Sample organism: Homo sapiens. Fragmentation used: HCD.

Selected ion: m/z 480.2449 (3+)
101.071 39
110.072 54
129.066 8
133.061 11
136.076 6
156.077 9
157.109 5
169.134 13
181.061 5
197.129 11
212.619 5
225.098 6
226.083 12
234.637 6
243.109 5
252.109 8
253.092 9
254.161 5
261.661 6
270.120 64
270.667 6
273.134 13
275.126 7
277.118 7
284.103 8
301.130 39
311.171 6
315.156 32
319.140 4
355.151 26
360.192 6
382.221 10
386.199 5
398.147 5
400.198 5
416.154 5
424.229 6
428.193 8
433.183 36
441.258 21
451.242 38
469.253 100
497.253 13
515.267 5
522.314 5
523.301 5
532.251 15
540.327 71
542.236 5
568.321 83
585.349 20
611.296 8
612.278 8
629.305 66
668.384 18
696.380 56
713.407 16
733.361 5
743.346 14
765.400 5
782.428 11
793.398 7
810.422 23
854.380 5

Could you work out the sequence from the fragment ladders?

The precursor ion (m/z 480.2449, charge 3+) has a neutral mass of 1437.713 Da.

Take water plus a proton (19.018) as the start and read the y series from the C-terminus:
y1 133.061: +114.043 = N
y2 270.120: +137.059 = H
y3 433.183: +163.063 = Y
y4 532.251: +99.068 = V
y5 629.305: +97.054 = P
y6 743.346: +114.041 = N
Remaining mass between the last y ion and MH+: 695.37 = a gap that this step does not resolve

For the b series, read from the N-terminus and start from a proton (1.007):
b2 254.161: +253.154 = a gap, perhaps P + R
b 382.221: +128.060 = a gap, perhaps Q, or A + G
b 469.253: +87.032 = S
b 568.321: +99.068 = V
b 696.380: +128.059 = Q
b 810.422: +114.042 = N

The steps fix {253.154}{128.060}SVQNPVYHN, where a mass stands for residues that they leave open.

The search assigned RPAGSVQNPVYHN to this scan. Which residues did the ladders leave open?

The gap of 253.154 is RP, calculated 253.154.
The gap of 128.060 is AG, calculated 128.059.
Calculated mass 1437.711 Da; observed 1437.713 Da.

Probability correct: 99%
Explained peaks:
101.07: imm Q
110.07: imm H
129.07: int AG
133.06: y1
136.08: imm Y
169.13: int PV-CO
197.13: int PV
243.11: int QN
252.11: y2-H2O
253.09: y2-NH3
254.16: b2
270.12: y2
273.13: int YH-CO
301.13: int YH
311.17: int NPV
315.16: y5²⁺
360.19: int PVY
382.22: b4
400.20: int VYH
416.15: y3-NH3
433.18: y3
441.26: a5
451.24: b5-H2O
469.25: b5
497.25: int PVYH
532.25: y4
540.33: a6
568.32: b6
612.28: y5-NH3
629.31: y5
668.38: a7
696.38: b7
743.35: y6
782.43: a8
793.40: b8-NH3
810.42: b8
854.38: y7-NH3